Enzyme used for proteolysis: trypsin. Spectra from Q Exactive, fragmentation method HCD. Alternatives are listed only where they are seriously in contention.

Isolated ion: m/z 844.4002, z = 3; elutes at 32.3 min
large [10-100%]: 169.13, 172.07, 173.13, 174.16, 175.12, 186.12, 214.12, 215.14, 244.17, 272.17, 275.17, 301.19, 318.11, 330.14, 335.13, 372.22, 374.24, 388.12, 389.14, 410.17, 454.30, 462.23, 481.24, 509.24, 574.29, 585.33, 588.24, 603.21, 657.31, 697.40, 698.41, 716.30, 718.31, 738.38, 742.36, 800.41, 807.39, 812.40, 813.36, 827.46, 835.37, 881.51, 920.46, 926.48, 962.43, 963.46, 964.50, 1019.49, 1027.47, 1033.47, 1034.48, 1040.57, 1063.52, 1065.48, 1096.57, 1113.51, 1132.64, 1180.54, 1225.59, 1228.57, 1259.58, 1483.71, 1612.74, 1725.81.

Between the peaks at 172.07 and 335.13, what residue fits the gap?
The residue matching the gap of 163.06 is tyrosine (Y), residue mass 163.06.

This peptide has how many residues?
23 amino acid residues.

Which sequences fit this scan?
1) NGYAAESLIEEEEGINDHSVVQK, 99%

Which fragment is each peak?
ion	m/z
b2	172.07
y2	275.17
b3-NH3	318.11
b3	335.13
y3	374.24
b4-NH3	389.14
b6-H2O	588.24
y6	697.40
y13++	742.36
y8	926.48
y17++	963.46
y18-NH3++	1019.49
y19++	1063.52
y10	1096.57
y21++	1180.54
y11	1225.59
y13	1483.71
y14	1612.74
y15	1725.81
Apparently also in the isolation window: EEM[Oxidation]SQLTGQNSGDVNVEINVAPGK (3+), giving y3 301.19, y4 372.22, y7 698.41, y8 827.46, y10 1040.57